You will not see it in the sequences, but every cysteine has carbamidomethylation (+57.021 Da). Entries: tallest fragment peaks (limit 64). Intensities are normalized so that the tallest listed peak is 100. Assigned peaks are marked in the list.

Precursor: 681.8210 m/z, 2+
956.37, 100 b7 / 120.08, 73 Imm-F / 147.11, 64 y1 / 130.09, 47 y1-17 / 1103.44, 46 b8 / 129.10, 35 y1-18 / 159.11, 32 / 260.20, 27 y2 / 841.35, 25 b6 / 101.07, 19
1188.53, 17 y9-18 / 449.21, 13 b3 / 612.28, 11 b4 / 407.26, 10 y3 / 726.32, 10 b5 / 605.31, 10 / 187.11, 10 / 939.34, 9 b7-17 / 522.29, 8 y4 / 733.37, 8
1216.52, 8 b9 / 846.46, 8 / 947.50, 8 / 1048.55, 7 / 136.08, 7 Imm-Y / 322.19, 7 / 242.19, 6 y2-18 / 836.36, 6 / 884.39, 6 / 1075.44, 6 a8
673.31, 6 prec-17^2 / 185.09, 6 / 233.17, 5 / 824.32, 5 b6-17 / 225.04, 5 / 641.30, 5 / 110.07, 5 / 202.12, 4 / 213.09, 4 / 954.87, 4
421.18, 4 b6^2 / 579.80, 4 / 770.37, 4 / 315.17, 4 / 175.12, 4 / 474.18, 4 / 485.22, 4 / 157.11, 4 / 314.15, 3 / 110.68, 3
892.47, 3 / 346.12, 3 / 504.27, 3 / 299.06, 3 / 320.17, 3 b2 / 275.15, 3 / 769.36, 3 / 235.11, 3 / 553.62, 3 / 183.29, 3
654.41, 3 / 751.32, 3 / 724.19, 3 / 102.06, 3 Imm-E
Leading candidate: RYEYNDDFIK (0.99)
PTMs: none | Monoisotopic mass: 1361.6252 Da | Precursor mass error: +1.7 ppm | Bond coverage: 8 of 9 | From protein: Cytochrome P450 2F2-like (LOC127353444, A0A8P4G8B7) | Protein positions: 185-194 | Organism: Dicentrarchus labrax | Precursor neutral mass: 1361.627 Da | Residues the ladder does not order: R1-Y2

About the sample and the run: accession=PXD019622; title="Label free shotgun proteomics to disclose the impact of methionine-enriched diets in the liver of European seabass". Derived from Dicentrarchus labrax. Conditions of this sample: material: liver; time: 85 days of feeding. The peptides result from digestion with trypsin. Source instrument: Q Exactive.